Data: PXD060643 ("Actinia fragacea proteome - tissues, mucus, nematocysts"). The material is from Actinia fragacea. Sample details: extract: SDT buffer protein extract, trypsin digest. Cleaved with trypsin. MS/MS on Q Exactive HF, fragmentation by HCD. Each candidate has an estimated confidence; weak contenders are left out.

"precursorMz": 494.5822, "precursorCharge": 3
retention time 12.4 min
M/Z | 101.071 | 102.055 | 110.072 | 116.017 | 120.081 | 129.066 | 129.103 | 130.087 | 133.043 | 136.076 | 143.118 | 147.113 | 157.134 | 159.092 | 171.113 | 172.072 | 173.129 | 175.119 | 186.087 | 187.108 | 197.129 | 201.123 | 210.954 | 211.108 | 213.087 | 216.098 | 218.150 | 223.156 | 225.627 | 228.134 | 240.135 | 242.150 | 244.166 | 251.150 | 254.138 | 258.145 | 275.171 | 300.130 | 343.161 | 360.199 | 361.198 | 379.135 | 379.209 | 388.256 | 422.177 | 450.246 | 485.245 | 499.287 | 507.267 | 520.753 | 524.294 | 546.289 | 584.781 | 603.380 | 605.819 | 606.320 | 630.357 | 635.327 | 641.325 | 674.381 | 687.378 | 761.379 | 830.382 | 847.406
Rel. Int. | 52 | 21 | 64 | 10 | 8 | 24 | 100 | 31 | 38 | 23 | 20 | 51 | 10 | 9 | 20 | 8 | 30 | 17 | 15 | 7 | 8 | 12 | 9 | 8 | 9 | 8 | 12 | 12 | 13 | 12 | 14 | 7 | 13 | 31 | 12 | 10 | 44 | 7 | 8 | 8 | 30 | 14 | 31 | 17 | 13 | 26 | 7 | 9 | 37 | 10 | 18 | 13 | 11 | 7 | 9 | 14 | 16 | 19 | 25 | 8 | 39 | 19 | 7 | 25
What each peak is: y1+ +K at 147.113; y2+ +A at 218.150; y3+ +G at 275.171; y4+ +I at 388.256; y6+ +NQ at 630.357; y7+ +G at 687.378; y8+ +C(cam) at 847.406; b2+ +HL at 251.150; b3+ +Q at 379.209; b4+ +A at 450.246; b4++ at 225.627; b5+ +G at 507.267; b5++ at 254.138; b6+ +Q at 635.327; y1-H2O+ at 129.103; y1-NH3+ at 130.087; y2-NH3+ at 201.123; y3-NH3+ at 258.145; y5-NH3+ at 499.287; y8-NH3+ at 830.382; b3-H2O+ at 361.198; a2+ at 223.156; int AG at 129.066; int IG-CO at 143.118; int IG at 171.113; int GN at 172.072; int GQ at 186.087; int LQ at 242.150; int GNQ at 300.130; imm(Q) at 101.071; imm(H) at 110.072; imm(C(cam)) at 133.043
Interpretation: HLQAGQC(cam)GNQIGAK
P(correct): 99%
Modified residues: carbamidomethylation on C7
Molecular formula: C60H100N22O20S
Bond coverage: 11 of 13
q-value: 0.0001
Peptide ends: one end was not made by the enzyme